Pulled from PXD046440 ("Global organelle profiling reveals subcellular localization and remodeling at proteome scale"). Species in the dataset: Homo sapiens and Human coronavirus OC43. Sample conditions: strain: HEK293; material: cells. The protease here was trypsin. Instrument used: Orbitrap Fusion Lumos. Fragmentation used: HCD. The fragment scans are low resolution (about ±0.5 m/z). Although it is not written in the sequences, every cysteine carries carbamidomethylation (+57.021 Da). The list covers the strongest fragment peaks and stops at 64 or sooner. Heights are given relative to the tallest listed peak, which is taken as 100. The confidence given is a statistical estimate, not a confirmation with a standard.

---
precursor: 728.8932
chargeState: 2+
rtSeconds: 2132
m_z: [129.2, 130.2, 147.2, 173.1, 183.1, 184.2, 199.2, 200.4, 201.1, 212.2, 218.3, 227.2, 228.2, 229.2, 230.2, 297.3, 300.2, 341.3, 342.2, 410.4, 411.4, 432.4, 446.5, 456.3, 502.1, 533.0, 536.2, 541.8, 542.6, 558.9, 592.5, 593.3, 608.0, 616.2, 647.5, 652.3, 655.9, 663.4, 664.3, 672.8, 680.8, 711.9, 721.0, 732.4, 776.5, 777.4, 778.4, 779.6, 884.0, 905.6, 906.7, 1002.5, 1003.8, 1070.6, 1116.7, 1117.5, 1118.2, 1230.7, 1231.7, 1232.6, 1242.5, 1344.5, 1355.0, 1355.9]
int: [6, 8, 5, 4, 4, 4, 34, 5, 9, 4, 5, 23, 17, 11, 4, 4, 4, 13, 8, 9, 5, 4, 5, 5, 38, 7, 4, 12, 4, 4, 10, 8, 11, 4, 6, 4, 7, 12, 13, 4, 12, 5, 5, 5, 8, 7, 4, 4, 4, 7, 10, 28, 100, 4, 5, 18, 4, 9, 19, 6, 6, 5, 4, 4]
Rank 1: ILNNPELACTLAK
Reliability: 0.99
Modifications: only the fixed ones
Elemental formula: C63H109N17O20S
Calculated monoisotopic mass: 1455.7756 Da
Precursor mass error: -2.5 ppm
Cleavages seen: 9 of 12
From protein: 14-3-3 protein theta (YWHAQ, P27348)
Residues: 181-193
Measured neutral mass: 1455.772 Da
Termini: one end was not made by the enzyme
Peak annotations: y(1)-H2O+ = 129.2, y(1)-NH3+ = 130.2, y(1)+ = 147.2, a(2)+ = 199.2, y(2)-NH3+ = 201.1, y(2)+ = 218.3, b(2)+ = 227.2, b(3)+ = 341.3, y(4)+ = 432.4, y(9)++ = 502.1, y(10)++ = 558.9, y(5)+ = 592.5, y(6)+ or b(6)-H2O+ = 663.4, b(6)-NH3+ = 664.3, y(7)+ = 776.5, y(8)+ = 905.6, y(9)+ = 1002.5, y(10)+ = 1116.7, y(11)+ = 1230.7